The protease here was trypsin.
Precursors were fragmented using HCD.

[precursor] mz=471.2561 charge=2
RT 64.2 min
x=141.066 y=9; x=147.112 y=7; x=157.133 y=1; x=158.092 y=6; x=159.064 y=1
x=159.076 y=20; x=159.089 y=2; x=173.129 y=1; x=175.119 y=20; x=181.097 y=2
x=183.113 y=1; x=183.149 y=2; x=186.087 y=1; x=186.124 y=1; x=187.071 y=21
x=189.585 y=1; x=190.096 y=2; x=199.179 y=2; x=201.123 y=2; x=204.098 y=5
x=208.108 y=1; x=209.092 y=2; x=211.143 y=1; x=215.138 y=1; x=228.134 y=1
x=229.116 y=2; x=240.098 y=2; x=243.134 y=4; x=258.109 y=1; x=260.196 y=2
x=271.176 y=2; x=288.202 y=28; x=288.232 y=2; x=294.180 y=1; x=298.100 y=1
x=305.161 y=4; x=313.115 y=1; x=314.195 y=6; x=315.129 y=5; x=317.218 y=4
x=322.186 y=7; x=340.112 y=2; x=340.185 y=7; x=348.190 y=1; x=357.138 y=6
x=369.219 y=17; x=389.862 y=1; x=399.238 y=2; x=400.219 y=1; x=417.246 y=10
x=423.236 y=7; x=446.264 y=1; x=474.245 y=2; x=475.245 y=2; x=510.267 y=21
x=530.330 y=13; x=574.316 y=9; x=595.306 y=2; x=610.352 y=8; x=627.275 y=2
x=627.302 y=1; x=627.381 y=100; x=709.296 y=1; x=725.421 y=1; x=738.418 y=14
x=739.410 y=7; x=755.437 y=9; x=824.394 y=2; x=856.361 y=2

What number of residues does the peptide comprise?
It contains 8 residues.

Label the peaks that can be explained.
| m/z | ion |
|---|---|
| 627.381 | y(5) |
| 288.202 | y(2) |
| 187.071 | b(2) |
| 159.076 | a(2) |
| 175.119 | y(1) |
| 369.219 | y(6)-H2O++ |
| 738.418 | y(6)-NH3 |
| 530.330 | y(4) |
| 417.246 | y(3) |
| 755.437 | y(6) |
| 610.352 | y(5)-NH3 |
| 340.185 | internal PLE |
| 158.092 | y(1)-NH3 |
| 314.195 | y(5)++ |
| 315.129 | b(3) |
| 243.134 | internal LE |
| 240.098 | internal EQ-H2O |
| 183.149 | internal PL-CO |
| 271.176 | y(2)-NH3 |
| 399.238 | y(3)-H2O |
| 211.143 | internal PL |
| 298.100 | b(3)-NH3 |
| 258.109 | internal EQ |
| 400.219 | y(3)-NH3 |
| 215.138 | internal LE-CO |

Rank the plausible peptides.
GEQPLELR
Match confidence: 99%

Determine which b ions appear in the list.
b2 and b3.

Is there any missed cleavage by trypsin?
Zero.

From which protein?
GHMP kinase N-terminal domain-containing protein (B9G79_10740, A0A1Z3N977, Bdellovibrio bacteriovorus), residues 44 to 51.

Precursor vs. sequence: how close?
The m/z should be 471.2562 in theory, so the error is -0.2 ppm.